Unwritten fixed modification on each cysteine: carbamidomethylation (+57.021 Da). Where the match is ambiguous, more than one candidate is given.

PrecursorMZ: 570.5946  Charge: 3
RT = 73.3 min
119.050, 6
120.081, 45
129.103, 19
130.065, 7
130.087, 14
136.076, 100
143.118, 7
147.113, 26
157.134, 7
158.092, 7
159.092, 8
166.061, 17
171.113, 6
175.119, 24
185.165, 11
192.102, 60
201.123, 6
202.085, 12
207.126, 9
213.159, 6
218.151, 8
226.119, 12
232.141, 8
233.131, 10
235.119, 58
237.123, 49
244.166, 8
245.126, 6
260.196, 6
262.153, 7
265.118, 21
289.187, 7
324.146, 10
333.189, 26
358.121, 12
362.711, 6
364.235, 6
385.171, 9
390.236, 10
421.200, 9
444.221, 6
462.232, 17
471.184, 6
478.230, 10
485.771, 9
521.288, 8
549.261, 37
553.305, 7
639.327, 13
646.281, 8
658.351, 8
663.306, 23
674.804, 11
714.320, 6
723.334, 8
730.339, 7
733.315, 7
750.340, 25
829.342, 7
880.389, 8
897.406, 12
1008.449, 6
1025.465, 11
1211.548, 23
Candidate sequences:
  YTPHWQFSNSEASR | 99%
Mods: none; Molecular formula: C76H104N22O24; Monoisotopic mass: 1708.7594 Da; Share of listed intensity explained: 62%; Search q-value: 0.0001; From protein: alpha-glucosidase (atgp-1, Q9XVU3); Protein positions: 386-399; Organism: Caenorhabditis elegans; Precursor neutral mass: 1708.762 Da; Residues the ladder does not order: Y1-T2
Explained peaks:
119.050, 6 [unassigned]
120.081, 45 [immonium F]
129.103, 19 [unassigned]
130.065, 7 [unassigned]
130.087, 14 [unassigned]
136.076, 100 [immonium Y]
143.118, 7 [unassigned]
147.113, 26 [unassigned]
157.134, 7 [unassigned]
158.092, 7 [y(1)-NH3]
159.092, 8 [immonium W]
166.061, 17 [unassigned]
171.113, 6 [unassigned]
175.119, 24 [y(1)]
185.165, 11 [unassigned]
192.102, 60 [unassigned]
201.123, 6 [unassigned]
202.085, 12 [internal-SN]
207.126, 9 [internal-PH-CO]
213.159, 6 [unassigned]
218.151, 8 [unassigned]
226.119, 12 [unassigned]
232.141, 8 [unassigned]
233.131, 10 [unassigned]
235.119, 58 [internal-PH]
237.123, 49 [a(2)]
244.166, 8 [unassigned]
245.126, 6 [y(2)-NH3]
260.196, 6 [unassigned]
262.153, 7 [y(2)]
265.118, 21 [b(2)]
289.187, 7 [unassigned]
324.146, 10 [internal-HW]
333.189, 26 [y(3)]
358.121, 12 [unassigned]
362.711, 6 [unassigned]
364.235, 6 [unassigned]
385.171, 9 [unassigned]
390.236, 10 [unassigned]
421.200, 9 [internal-PHW]
444.221, 6 [y(4)-H2O]
462.232, 17 [y(4)]
471.184, 6 [unassigned]
478.230, 10 [unassigned]
485.771, 9 [unassigned]
521.288, 8 [unassigned]
549.261, 37 [y(5)]
553.305, 7 [unassigned]
639.327, 13 [unassigned]
646.281, 8 [y(6)-NH3]
658.351, 8 [unassigned]
663.306, 23 [y(6)]
674.804, 11 [y(11)++]
714.320, 6 [y(12)-H2O++]
723.334, 8 [y(12)++]
730.339, 7 [unassigned]
733.315, 7 [y(7)-NH3]
750.340, 25 [y(7)]
829.342, 7 [unassigned]
880.389, 8 [y(8)-NH3]
897.406, 12 [y(8)]
1008.449, 6 [y(9)-NH3]
1025.465, 11 [y(9)]
1211.548, 23 [y(10)]

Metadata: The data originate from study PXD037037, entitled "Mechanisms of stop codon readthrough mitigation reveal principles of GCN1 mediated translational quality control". Organisms in this study: Caenorhabditis elegans and Homo sapiens. The digesting enzyme was trypsin. The peptide ions were fragmented by HCD; the mass spectrometer was Q Exactive HF.